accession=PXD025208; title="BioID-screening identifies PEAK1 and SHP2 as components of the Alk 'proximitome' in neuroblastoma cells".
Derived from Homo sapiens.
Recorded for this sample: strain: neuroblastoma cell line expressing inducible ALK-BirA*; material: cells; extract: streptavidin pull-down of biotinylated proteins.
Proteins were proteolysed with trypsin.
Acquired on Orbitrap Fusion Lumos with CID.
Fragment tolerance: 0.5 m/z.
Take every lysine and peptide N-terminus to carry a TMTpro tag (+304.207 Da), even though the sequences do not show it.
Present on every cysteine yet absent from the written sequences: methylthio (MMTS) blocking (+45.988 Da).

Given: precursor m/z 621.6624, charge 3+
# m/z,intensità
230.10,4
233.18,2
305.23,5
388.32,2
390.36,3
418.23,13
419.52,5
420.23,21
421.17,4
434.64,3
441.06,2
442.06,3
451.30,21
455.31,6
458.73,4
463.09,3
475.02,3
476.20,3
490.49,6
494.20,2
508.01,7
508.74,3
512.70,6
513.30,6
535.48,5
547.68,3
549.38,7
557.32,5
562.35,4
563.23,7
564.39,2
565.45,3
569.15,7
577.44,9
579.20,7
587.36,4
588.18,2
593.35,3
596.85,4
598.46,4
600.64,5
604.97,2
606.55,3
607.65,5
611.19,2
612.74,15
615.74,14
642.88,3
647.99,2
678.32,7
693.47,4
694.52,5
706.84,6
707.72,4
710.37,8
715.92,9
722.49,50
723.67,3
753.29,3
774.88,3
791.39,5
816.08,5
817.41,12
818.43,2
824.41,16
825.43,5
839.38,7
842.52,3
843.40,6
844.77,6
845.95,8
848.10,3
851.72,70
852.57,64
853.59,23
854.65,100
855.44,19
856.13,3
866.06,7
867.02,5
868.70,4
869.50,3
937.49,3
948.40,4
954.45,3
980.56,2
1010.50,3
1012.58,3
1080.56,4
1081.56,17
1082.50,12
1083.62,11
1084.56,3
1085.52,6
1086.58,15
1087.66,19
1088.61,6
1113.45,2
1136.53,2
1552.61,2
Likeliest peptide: DWFRDEMQK - 99%
Formula: C71[13C]14H129N17[15N]4O23S | Calculated mass: 1861.9642 Da | Mass error: +0.6 ppm | Matched intensity: 19% | Backbone bonds with an ion: 7 of 8 | Species: Homo sapiens | Observed mass: 1861.965 Da | Stretches of unproven order: W2-F3
Peak annotations: y8(2+) = 722.49; b1 or y4(2+) = 420.23; y1 = 451.30; parent-H2O(3+) = 615.74; b6(2+) = 577.44; y3 = 710.37; y2 = 579.20; y4 = 839.38; b8(2+) = 706.84; b5(2+) = 512.70; b4(2+) = 455.31; b7(2+) = 642.88; b3 = 753.29; y5 = 954.45